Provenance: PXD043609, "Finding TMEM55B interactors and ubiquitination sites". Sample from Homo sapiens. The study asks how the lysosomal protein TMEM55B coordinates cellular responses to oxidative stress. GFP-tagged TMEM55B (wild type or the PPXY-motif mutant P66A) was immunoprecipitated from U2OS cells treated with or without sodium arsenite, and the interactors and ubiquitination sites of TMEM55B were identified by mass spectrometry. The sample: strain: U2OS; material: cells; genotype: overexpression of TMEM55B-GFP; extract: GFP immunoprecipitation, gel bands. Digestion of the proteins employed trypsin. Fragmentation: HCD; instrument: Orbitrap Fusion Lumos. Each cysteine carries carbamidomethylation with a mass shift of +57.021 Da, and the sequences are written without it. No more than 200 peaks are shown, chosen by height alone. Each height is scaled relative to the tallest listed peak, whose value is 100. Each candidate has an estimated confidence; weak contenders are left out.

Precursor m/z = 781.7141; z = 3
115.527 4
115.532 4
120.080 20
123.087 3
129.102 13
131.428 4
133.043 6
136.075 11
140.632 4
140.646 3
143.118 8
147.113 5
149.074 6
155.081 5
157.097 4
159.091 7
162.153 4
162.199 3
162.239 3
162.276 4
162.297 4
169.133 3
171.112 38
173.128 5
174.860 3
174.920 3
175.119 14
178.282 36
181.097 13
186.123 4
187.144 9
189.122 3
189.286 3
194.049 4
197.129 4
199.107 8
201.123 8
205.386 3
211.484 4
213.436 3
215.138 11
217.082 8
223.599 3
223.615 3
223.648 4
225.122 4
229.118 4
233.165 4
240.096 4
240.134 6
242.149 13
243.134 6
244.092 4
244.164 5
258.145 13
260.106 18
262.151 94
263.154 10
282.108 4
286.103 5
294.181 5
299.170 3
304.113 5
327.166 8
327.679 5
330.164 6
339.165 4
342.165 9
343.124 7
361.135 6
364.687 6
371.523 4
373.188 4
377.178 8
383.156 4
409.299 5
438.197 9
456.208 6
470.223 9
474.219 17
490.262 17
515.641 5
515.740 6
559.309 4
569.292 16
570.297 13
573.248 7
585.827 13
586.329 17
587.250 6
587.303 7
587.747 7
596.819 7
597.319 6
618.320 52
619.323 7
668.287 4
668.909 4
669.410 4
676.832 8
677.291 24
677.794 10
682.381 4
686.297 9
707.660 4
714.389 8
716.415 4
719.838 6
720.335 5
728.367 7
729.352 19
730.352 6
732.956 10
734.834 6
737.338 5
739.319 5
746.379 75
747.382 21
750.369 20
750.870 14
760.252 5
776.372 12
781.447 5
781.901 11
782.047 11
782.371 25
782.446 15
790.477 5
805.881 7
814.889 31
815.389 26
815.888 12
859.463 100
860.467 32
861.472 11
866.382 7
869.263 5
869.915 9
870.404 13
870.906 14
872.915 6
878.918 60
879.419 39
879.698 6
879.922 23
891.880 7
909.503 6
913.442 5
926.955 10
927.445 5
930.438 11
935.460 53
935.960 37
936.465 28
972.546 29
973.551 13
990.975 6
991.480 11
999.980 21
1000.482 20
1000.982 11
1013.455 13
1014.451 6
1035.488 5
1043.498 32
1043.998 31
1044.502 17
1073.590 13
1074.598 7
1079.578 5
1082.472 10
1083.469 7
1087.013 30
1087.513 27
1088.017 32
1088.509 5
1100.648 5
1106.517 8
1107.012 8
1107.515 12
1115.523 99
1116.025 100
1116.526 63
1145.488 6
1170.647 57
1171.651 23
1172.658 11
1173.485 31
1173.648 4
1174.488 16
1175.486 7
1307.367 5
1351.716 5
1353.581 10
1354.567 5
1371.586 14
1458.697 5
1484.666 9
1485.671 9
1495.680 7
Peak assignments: 175.119: y1 +R, 262.151: y2 +S, 377.178: y3 +D, 490.262: y4 +L, 618.320: y5 +Q, 746.379: y6 +Q, 859.463: y7 +L, 972.546: y8 +I, 1073.590: y9 +T, 1170.647: y10 +P, 585.827: y10 2+, 814.889: y13 2+ +E(+21.98)FC, 878.918: y14 2+ +Q, 935.460: y15 2+ +L, 999.980: y16 2+ +E, 1043.498: y17 2+ +S, 1087.013: y18 2+ +S, 1115.523: y19 2+ +G, 171.112: b2 +IG, 258.145: b3 +S, 474.219: b5 +SE, 587.303: b6 +L, 866.382: b8 +QE(+21.98), 1013.455: b9 +F, 1173.485: b10 +C, 1371.586: b12 +PT, 1484.666: b13 +I, 728.367: y6-H2O, 729.352: y6-NH3, 364.687: y6-H2O 2+, 805.881: y13-H2O 2+, 869.915: y14-H2O 2+, 870.404: y14-NH3 2+, 926.955: y15-NH3 2+, 990.975: y16-H2O 2+, 1106.517: y19-H2O 2+, 240.134: b3-H2O, 327.166: b4-H2O, 456.208: b5-H2O, 569.292: b6-H2O, 1353.581: b12-H2O, 1354.567: b12-NH3, 143.118: a2, 559.309: a6, 1145.488: a10, 181.097: int. PT-H2O, 187.144: int. TI-CO, 197.129: int. TI-H2O, 199.107: int. PT, 201.123: int. LD-CO, 215.138: int. TI, 217.082: int. SE, 225.122: int. EL-H2O, 229.118: int. LD, 242.149: int. LQ, 243.134: int. EL, 286.103: int. SSE-H2O, 304.113: int. SSE, 330.164: int. SEL, 361.135: int. GSSE, 120.080: immonium F, 133.043: immonium C(cam), 263.154: y2 isotope, 586.329: y10 2+ isotope, 619.323: y5 isotope, 730.352: y6-NH3 isotope, 747.382: y6 isotope, 815.389: y13 2+ isotope, 815.888: y13 2+ 2nd isotope, 860.467: y7 isotope, 861.472: y7 2nd isotope, 870.906: y14-NH3 2+ isotope, 879.419: y14 2+ isotope, 879.922: y14 2+ 2nd isotope, 935.960: y15 2+ isotope, 936.465: y15 2+ 2nd isotope, 973.551: y8 isotope, 991.480: y16-H2O 2+ isotope, 1000.482: y16 2+ isotope, 1000.982: y16 2+ 2nd isotope, 1014.451: b9 isotope, 1043.998: y17 2+ isotope, 1044.502: y17 2+ 2nd isotope, 1074.598: y9 isotope, 1087.513: y18 2+ isotope, 1088.017: y18 2+ 2nd isotope, 1107.012: y19-H2O 2+ isotope, 1107.515: y19-H2O 2+ 2nd isotope, 1116.025: y19 2+ isotope, 1116.526: y19 2+ 2nd isotope, 1171.651: y10 isotope, 1172.658: y10 2nd isotope, 1174.488: b10 isotope, 1175.486: b10 2nd isotope, 1485.671: b13 isotope
Proposed sequence: IGSSELQEFCPTILQQLDSR plus a sodium ion in place of a proton (+21.982 Da), site not determined 90%
Protein: Metal cation symporter ZIP14 (SLC39A14, Q15043)
Residues: 109-128